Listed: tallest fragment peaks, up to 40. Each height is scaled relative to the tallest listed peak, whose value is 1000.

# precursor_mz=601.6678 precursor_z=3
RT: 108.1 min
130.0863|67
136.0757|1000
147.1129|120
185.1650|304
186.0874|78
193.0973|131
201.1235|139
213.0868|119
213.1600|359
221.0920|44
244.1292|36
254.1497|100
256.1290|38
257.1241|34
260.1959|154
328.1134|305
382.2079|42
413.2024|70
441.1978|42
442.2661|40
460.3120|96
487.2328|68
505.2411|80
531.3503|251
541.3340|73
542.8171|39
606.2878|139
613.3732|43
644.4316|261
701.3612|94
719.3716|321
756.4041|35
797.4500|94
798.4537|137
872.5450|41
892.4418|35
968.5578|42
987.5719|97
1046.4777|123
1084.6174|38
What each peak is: {"b7": 719.37, "internal-PDD": 328.11, "y6": 644.43, "y5": 531.35, "y2": 260.20, "b6": 606.29, "b10": 1046.48, "y1": 147.11, "y9": 987.57, "y4": 460.31, "b7-H2O": 701.36, "b5": 505.24, "b5-H2O": 487.23, "y1-NH3": 130.09, "internal-LPDD": 441.20, "y8": 872.55, "y10++": 542.82, "y10": 1084.62}
Best match: GGFKDTLPDDLLATVLK
Confidence in the match: 0.99
Next best: none found
Modified residues: none | Precursor error: -0.6 ppm | Matched intensity: 44% | Bonds covered: 11 of 16 | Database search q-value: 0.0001 | Protein match: acetyl-CoA C-acyltransferase (KK1_011941, A0A151TF80) | Residues: 72-88 | Neutral mass: 1801.982 Da | Stretches of unproven order: G1-D5, T14-V15

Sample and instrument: This one is from Cajanus cajan. Cleaved with trypsin. These spectra were measured on Q Exactive HF.